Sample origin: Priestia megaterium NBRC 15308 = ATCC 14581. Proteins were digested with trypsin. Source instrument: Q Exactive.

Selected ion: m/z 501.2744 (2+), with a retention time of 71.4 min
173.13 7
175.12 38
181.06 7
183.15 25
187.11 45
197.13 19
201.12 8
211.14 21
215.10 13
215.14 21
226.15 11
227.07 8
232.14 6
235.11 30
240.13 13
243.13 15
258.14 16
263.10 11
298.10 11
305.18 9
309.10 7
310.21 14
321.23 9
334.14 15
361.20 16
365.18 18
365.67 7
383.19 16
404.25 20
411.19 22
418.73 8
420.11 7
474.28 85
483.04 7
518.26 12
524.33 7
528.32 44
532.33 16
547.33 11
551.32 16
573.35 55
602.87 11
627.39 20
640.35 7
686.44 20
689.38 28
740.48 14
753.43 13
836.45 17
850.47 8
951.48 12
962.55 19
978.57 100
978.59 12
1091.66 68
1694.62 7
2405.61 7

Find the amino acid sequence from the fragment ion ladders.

The 2+ precursor ion, m/z 501.2744, has neutral mass 1000.534 Da.

In the y series, reading runs from the C-terminus and begins at water plus a proton (19.018):
y1 175.12: +156.10 = R
y2 361.20: +186.08 = W
y3 474.28: +113.08 = L/I
y4 573.35: +99.07 = V
y5 686.44: +113.09 = L/I
Last y ion to whole peptide (MH+): 315.10 = a gap, left open

Result: <gap 315.10>LVLWR, incomplete where a mass is shown. I and L are not distinguished.

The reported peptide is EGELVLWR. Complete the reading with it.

315.10 = EGE (calculated 315.107)
Peptide mass: 1000.534 Da (calculated).

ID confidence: confident
Peak labels: y1 175.12; b3-H2O 298.10; y2 361.20; b4-H2O 411.19; y3 474.28; y4 573.35; y5 686.44
Likely also present: KPITVRPGELLEDVDFDAVKEK, charge 5, m/z 500.48; its peaks: b2 226.15; y3 404.25; y6 689.38; y7 836.45; y8 951.48; b9 978.57; b10 1091.66